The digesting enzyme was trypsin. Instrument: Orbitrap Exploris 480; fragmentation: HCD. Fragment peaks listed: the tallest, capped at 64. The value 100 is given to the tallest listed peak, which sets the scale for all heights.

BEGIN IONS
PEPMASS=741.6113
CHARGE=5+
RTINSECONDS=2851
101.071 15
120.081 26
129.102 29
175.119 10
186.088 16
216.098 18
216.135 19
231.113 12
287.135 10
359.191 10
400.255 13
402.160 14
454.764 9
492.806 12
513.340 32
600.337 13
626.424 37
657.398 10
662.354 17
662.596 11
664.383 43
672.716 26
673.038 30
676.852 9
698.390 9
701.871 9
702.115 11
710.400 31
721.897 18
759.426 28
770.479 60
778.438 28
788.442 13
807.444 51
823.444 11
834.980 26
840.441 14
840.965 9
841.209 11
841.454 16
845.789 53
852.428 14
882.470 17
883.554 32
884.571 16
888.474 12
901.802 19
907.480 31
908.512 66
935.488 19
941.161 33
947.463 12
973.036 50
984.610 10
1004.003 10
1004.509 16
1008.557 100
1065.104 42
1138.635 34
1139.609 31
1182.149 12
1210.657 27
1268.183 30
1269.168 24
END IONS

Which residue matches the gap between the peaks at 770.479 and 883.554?
It works out to 113.075, which fits leucine or isoleucine (L/I) (residue mass 113.084).

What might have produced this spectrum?
1. SKIALISGITGQDGSFLAEFLIDKGYEVHGILRR, 0.99

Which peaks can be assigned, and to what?
175.12: y1
600.34: y10 2+
664.38: y11 2+
721.90: y12 2+
778.44: y13 2+
834.98: y14 2+
908.51: y15 2+
973.04: y16 2+
1008.56: y17 2+
1065.10: y18 2+
710.40: y18 3+
1138.64: y19 2+
759.43: y19 3+
1182.15: y20 2+
788.44: y20 3+
1210.66: y21 2+
807.44: y21 3+
1268.18: y22 2+
845.79: y22 3+
888.47: y23 3+
907.48: y24 3+
941.16: y25 3+
216.14: b2
400.26: b4
513.34: b5
626.42: b6
770.48: b8
883.55: b9
984.61: b10
492.81: b10 2+
186.09: GQ internal
287.14: TGQ internal
359.19: SGIT internal
402.16: TGQD internal
101.07: Imm-Q
120.08: Imm-F

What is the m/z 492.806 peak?
The ion b10 2+ accounts for m/z 492.806: the first 10 residues (SKIALISGIT), charge 2+.

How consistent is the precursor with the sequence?
A theoretical m/z of 741.6092 puts the error at +2.8 ppm.

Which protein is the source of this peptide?
GDP-mannose 4,6-dehydratase (gmd, B2URI9), residues 2 to 35.

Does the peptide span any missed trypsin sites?
Yes: after K2, K24 and R33 (3 in all).